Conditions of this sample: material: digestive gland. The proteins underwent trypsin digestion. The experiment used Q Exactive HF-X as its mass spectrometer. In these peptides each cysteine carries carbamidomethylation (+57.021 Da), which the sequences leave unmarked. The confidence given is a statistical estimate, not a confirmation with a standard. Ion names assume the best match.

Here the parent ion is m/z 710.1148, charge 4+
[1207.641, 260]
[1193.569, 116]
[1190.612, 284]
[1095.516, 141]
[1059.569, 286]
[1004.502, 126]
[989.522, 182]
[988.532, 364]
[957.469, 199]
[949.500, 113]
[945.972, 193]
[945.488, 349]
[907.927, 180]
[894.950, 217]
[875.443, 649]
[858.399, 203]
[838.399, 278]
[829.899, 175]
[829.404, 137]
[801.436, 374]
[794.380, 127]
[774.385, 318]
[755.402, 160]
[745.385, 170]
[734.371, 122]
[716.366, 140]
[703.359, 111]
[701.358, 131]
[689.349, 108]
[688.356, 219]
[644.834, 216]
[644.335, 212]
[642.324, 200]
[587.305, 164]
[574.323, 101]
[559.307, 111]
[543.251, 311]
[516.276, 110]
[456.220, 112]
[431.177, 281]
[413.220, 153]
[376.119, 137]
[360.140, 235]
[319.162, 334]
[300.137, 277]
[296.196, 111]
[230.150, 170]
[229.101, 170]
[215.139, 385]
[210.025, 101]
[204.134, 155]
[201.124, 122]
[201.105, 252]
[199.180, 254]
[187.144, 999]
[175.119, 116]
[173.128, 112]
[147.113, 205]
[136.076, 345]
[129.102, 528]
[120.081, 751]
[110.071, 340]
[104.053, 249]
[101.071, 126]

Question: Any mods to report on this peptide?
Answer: Yes, this peptide has deamidation on N23.

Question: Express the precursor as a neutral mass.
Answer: From (m/z − 1.00728) × 4 we get 2836.430 Da.

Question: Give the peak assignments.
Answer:
y1: 147.113
y2: 204.134
y3: 319.162
y4: 456.220
y5: 543.251
y6: 642.324
y7: 755.402
y11: 1207.641
y13++: 716.366
y15++: 838.399
y16++: 894.950
b2: 215.139
b5: 559.307
b6: 688.356
b7: 801.436
y1-H2O: 129.102
y11-NH3: 1190.612
y15-H2O++: 829.404
y15-NH3++: 829.899
b9-H2O++: 516.276
a2: 187.144
internal TK: 230.150
imm(Q): 101.071
imm(H): 110.071
imm(F): 120.081

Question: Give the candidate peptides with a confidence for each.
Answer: TITKDELFTIEDSHPQVQIVSHN[+0.9840]GK
Assignment confidence: near certain, 98%

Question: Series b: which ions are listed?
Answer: b2, b5, b6 and b7.

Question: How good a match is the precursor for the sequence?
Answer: From the calculated m/z, 710.1134, an error of +2.0 ppm follows.

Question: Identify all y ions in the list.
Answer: y1, y2, y3, y4, y5, y6, y7, y11, y13, y15 and y16.

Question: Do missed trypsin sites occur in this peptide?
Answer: No cut occurred after K4, so the count is 1.